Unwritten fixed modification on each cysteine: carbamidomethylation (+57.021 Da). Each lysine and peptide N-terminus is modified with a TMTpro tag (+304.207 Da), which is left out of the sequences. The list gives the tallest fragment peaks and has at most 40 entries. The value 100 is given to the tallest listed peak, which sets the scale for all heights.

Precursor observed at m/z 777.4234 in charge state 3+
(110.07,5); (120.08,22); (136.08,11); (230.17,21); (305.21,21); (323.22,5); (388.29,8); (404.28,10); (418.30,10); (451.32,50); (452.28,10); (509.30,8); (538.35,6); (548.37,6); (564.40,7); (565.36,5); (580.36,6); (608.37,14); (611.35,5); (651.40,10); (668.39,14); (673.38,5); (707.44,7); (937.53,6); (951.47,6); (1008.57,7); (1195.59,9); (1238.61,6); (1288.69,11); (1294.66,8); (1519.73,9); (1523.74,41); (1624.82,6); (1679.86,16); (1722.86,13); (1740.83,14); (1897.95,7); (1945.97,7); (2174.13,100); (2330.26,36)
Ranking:
  FGVVTEVVMIYDAEK, carrying a sodium ion in place of a proton (+21.982 Da) at an undetermined site	90%
Organism: Mus musculus
Measured neutral mass: 2329.248 Da
Explained peaks: {"451.32": "y1", "580.36": "y2", "651.40": "y3", "951.47": "y5", "1195.59": "y7", "1294.66": "y8", "452.28": "b1", "509.30": "b2", "608.37": "b3", "707.44": "b4", "937.53": "b6", "1679.86": "b12", "2330.26": "precursor", "120.08": "imm F", "136.08": "imm Y", "305.21": "tag ion"}

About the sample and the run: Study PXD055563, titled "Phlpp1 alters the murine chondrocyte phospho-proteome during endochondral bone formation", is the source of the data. The biological source of the sample is Mus musculus. Sample conditions: material: chondrocytes; extract: total protein (unenriched); fraction: 10. Cleaved with trypsin. Data were collected on Orbitrap Fusion Lumos.